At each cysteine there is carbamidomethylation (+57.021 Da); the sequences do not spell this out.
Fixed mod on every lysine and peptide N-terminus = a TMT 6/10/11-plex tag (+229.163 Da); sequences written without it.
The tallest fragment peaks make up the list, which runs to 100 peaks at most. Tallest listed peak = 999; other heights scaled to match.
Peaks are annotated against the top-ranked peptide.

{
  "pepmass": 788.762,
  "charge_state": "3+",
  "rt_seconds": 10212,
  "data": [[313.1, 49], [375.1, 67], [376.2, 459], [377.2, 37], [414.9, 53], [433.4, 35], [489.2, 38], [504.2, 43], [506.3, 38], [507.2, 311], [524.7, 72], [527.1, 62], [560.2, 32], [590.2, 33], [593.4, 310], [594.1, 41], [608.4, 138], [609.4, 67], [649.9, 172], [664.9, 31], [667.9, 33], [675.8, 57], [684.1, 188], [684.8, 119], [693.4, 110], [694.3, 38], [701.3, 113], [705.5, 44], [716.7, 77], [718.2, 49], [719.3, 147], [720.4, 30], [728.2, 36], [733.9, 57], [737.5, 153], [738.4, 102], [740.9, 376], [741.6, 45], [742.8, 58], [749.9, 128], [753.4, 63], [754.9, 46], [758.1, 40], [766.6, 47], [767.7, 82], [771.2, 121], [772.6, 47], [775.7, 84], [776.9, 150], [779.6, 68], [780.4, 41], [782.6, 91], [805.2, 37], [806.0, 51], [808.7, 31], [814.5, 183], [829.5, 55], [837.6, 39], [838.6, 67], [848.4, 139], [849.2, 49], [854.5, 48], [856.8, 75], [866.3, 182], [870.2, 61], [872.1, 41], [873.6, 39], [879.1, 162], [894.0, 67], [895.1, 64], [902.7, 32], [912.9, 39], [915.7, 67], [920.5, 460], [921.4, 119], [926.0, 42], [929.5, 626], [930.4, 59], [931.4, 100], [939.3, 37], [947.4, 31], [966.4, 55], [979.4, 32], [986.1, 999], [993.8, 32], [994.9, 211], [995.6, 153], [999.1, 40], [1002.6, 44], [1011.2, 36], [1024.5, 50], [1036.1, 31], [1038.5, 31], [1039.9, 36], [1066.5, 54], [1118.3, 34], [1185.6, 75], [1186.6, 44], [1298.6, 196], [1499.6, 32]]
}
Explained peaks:
y1: 376.2
y1 13C: 377.2
y2: 507.2
a3: 560.2
b8++: 593.4
y3: 608.4
y3 13C: 609.4
b9++: 649.9
b10-H2O++ or b10-NH3++: 684.8
b10++: 693.4
b4: 701.3
y4-H2O: 719.3
y4: 737.5
b11-H2O++: 740.9
b11++: 749.9
b12++: 814.5
b5: 829.5
y5-H2O: 848.4
y5: 866.3
b13++: 879.1
b14-H2O++: 920.5
b14++: 929.5
y6: 979.4
b15-H2O++: 986.1
b15++: 994.9
y7: 1066.5
b8: 1185.6
b8 13C: 1186.6
b9: 1298.6
Potential peptides:
1. TQEIQENLLSLEETMK (99%)
Modifications: only the fixed ones | Theoretical neutral mass: 2363.2660 Da | Matched intensity: 60% | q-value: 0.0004 | Protein match: Rho guanine nucleotide exchange factor 1 (ARHGEF1, Q92888) | Species: Homo sapiens | Order not fixed by the main ion series: T1-I4, E6-L8

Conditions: Derived from Homo sapiens. Brain capillaries lysed in DDM buffer, sonicated, reduced/alkylated, TCA-precipitated, LysC/trypsin digested, TMT 10-plex labelled, pooled, high-pH reversed-phase fractionated into 8 fractions; LC-MS2/MS3 on Orbitrap Fusion. The enzyme used for digestion was trypsin. Mass spectrometer: Orbitrap Fusion. Fragmentation method: CID. Fragment masses are of low resolution, good to about 0.5 m/z.